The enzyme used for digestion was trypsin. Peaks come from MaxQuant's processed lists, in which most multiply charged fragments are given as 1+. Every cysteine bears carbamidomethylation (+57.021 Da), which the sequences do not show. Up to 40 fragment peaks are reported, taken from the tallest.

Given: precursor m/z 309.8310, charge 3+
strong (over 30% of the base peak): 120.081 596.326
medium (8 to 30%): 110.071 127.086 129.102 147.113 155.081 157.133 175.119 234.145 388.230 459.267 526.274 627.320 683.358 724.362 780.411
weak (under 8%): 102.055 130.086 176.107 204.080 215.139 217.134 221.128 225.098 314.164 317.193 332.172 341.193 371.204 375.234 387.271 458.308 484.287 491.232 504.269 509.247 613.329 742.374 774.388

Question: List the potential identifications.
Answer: FPSHAAAAR, probability 99%

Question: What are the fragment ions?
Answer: [(175.119, "y1"), (317.193, "y3"), (388.230, "y4"), (459.267, "y5"), (596.326, "y6"), (683.358, "y7"), (780.411, "y8"), (371.204, "y4-NH3"), (217.134, "a2"), (225.098, "int(SH)"), (110.071, "Imm-H"), (120.081, "Imm-F")]

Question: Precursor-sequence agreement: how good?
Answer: Calculation gives m/z 309.8314, hence an error of -1.2 ppm.

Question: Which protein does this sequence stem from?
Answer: Uncharacterized protein LOC104210286 isoform X1 (LOC104210286, A0A1U7V6U3, Nicotiana sylvestris), residues 152 to 160; the same sequence is also encoded elsewhere (other genes: 1).

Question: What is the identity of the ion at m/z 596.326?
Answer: The ion at m/z 596.326 is y6, corresponding to the last 6 residues (HAAAAR), charge 1+.